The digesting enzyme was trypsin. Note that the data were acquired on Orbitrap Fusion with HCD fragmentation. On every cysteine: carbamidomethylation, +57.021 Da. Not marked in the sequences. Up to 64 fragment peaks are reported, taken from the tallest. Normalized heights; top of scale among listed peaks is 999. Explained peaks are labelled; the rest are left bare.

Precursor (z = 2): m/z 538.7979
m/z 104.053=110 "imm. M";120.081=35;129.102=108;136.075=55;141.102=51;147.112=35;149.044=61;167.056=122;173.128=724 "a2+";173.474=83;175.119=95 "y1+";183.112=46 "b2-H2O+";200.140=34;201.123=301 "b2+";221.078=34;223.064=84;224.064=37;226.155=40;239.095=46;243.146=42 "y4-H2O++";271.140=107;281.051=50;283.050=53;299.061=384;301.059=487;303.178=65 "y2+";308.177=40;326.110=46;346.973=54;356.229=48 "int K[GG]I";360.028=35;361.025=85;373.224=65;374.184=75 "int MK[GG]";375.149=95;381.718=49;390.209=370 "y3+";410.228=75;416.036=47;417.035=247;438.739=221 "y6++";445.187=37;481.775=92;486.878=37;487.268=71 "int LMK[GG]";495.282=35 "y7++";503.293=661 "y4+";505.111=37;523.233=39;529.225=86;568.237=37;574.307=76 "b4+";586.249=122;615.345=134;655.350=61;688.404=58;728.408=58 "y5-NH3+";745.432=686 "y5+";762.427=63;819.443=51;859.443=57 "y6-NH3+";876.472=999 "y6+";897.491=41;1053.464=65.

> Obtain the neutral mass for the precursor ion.
1075.581 Da [(m/z − 1.00728) × 2].

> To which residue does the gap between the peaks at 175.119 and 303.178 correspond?
Measured gap 128.059 versus residue mass 128.059: a match to glutamine (Q).

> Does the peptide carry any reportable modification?
Yes. Modification list: a diglycine remnant of ubiquitin on K4.

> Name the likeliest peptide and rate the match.
SLMK[GG]ISQR - 0.99

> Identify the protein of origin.
Cytochrome P450 2A4 (Cyp2a4, P15392), residues 57 to 64; number of other genes with the same peptide: 1.